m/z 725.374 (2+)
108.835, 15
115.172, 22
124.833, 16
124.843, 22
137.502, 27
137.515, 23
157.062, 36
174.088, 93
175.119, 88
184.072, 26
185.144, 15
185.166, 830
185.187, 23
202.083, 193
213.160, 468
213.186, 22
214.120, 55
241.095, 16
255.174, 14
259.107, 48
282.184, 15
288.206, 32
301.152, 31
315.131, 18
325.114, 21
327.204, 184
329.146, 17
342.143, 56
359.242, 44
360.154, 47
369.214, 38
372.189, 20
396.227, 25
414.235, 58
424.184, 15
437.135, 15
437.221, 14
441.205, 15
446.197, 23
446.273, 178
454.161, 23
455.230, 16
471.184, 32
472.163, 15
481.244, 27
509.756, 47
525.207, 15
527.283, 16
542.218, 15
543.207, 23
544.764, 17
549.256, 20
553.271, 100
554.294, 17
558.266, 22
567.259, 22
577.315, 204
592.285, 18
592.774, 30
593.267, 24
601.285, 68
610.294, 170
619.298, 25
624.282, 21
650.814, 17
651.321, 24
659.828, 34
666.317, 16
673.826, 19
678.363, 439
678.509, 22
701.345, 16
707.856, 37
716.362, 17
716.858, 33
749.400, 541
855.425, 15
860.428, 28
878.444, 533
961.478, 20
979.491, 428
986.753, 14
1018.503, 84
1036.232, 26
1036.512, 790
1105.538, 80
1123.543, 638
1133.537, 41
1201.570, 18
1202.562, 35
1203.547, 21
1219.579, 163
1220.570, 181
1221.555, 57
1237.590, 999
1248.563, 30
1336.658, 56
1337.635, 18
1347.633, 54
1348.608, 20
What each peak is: 175.119 y1+ | 288.206 y2+ | 359.242 y3+ | 446.273 y4+ | 577.315 y5+ | 678.363 y6+ | 749.400 y7+ | 878.444 y8+ | 979.491 y9+ | 1036.512 y10+ | 1123.543 y11+ | 1237.590 y12+ | 619.298 y12++ | 1336.658 y13+ | 213.160 b2+ | 327.204 b3+ | 414.235 b4+ | 701.345 b7+ | 860.428 y8-H2O+ | 961.478 y9-H2O+ | 481.244 y9-H2O++ | 1018.503 y10-H2O+ | 509.756 y10-H2O++ | 1105.538 y11-H2O+ | 553.271 y11-H2O++ | 1219.579 y12-H2O+ | 1220.570 y12-NH3+ | 610.294 y12-H2O++ | 659.828 y13-H2O++ | 396.227 b4-H2O+ | 554.294 b6-H2O+ | 855.425 b9-H2O+ | 185.166 a2+ | 716.858 precursor-NH3++ | 174.088 int. NS-CO | 184.072 int. NS-H2O | 202.083 int. NS | 214.120 int. VN | 241.095 int. NSG-H2O | 259.107 int. NSG | 301.152 int. VNS | 360.154 int. NSGT
Assignment: LVNSGTEATMSALR (confidence 0.99)
Modified residues: none | Molecular formula: C59H104N18O22S | Theoretical neutral mass: 1448.7293 Da | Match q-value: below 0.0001 | Observed mass: 1448.733 Da

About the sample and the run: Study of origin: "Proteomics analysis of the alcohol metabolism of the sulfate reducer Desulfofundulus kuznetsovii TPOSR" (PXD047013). The sample was obtained from Desulfofundulus sp. TPOSR. Proteins were subjected to digestion with trypsin. The mass spectrometer used was Orbitrap Exploris 480, with HCD as the fragmentation method.